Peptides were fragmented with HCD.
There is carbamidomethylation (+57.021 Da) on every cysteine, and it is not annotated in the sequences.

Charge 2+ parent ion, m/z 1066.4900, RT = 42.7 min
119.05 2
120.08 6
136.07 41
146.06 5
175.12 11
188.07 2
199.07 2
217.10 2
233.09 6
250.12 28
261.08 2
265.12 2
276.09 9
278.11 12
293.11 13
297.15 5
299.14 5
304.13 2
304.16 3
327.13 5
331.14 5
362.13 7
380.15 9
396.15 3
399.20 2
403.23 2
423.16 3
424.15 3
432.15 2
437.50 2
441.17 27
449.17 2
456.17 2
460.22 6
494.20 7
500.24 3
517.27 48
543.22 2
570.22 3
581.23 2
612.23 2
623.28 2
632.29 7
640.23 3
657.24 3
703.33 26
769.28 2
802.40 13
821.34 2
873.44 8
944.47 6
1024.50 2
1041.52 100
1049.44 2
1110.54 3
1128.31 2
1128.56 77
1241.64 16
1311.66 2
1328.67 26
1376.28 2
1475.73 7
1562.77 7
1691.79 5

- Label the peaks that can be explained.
  y_1 175.12
y_2 304.16
y_3 403.23
y_4 517.27
y_5 632.29
y_6 703.33
y_7 802.40
y_8 873.44
y_9 944.47
y_10 1041.52
y_11 1128.56
y_12 1241.64
y_13 1328.67
y_14 1475.73
y_15 1562.77
b_2 278.11
b_3 441.17
b_4 570.22
b_5 657.24
y_4-NH3 500.24
y_10-NH3 1024.50
y_11-H2O 1110.54
b_2-NH3 261.08
b_3-H2O 423.16
b_3-NH3 424.15
a_2 250.12
internal-YE-CO 265.12
internal-YE 293.11
internal-YY-CO 299.14
internal-YY 327.13
internal-YYE 456.17
F immonium 120.08
Y immonium 136.07

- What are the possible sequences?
  #1 NYYESFSLSPAAVADNVER (99%)

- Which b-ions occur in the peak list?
  b2, b3, b4 and b5.

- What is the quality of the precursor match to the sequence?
  The calculated m/z equals 1066.5002; accordingly, the error equals -9.5 ppm.

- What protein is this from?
  Bifunctional arginine demethylase and lysyl-hydroxylase JMJD6 (JMJD6, Q6NYC1), residues 30 to 48.

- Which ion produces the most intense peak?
  At m/z 1041.52: y_10, corresponding to the last 10 residues (PAAVADNVER), charge 1+.